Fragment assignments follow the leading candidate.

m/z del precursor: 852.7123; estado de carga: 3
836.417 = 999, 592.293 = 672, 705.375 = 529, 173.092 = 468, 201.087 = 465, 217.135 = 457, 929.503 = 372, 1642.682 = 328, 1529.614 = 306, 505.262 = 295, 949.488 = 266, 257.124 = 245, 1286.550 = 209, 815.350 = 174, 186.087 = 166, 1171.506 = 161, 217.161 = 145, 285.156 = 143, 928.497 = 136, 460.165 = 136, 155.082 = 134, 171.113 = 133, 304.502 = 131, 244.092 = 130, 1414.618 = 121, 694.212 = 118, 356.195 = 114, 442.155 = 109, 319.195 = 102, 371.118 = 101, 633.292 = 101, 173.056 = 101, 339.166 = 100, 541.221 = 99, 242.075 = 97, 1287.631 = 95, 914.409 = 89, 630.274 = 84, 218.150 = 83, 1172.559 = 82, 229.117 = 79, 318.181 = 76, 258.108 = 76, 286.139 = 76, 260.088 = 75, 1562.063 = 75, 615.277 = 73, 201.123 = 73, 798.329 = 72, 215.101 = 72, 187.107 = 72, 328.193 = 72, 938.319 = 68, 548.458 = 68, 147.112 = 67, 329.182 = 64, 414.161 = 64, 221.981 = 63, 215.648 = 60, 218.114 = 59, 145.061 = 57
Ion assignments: y8 at 836.417, y6 at 592.293, y7 at 705.375, a2 at 173.092, b2 at 201.087, y15 at 1642.682, y14 at 1529.614, y5 at 505.262, y9 at 949.488, int(ANA) at 257.124, y11 at 1286.550, b9 at 815.350, int(AN) at 186.087, y10 at 1171.506, int(VAN) at 285.156, b5 at 460.165, int(VA) at 171.113, int(DGA) at 244.092, y13 at 1414.618, b5-H2O at 442.155, y3 at 319.195, int(DG) at 173.056, b6-H2O at 541.221, int(GSD-H2O) at 242.075, b10 at 914.409, b7 at 630.274, y2 at 218.150, int(LD) at 229.117, b3 at 258.108, int(DVA) at 286.139, int(GSD) at 260.088, y2-NH3 at 201.123, b9-NH3 at 798.329, int(DV) at 215.101, int(DV-CO) at 187.107, y1 at 147.112, int(GS) at 145.061
Peptide: AEGSDVANAVLDGADC[Cysteinyl]IMLSGETAK
Estimated probability: 0.90
PTMs: cysteinylation on C16; Elemental formula: C102H170N28O42S3; Calculated monoisotopic mass: 2555.1190 Da; Precursor mass error: -1.5 ppm; Explained intensity: 72%; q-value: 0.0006; Source protein: Pyruvate kinase PKM (PKM, P14618); Location: 343-367; Taxon: Homo sapiens; Order taken from the database: A1-E2, S4-D5, V6-A7, N8-A9, G13-A14, G21-E22

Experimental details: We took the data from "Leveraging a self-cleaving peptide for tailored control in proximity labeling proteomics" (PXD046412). The sample comes from Homo sapiens. The sample: material: cells; extract: streptavidin pull-down of biotinylated proteins. Digestion: trypsin. Acquired on Q Exactive HF. The software merged each recognised isotope cluster into one peak at charge 1.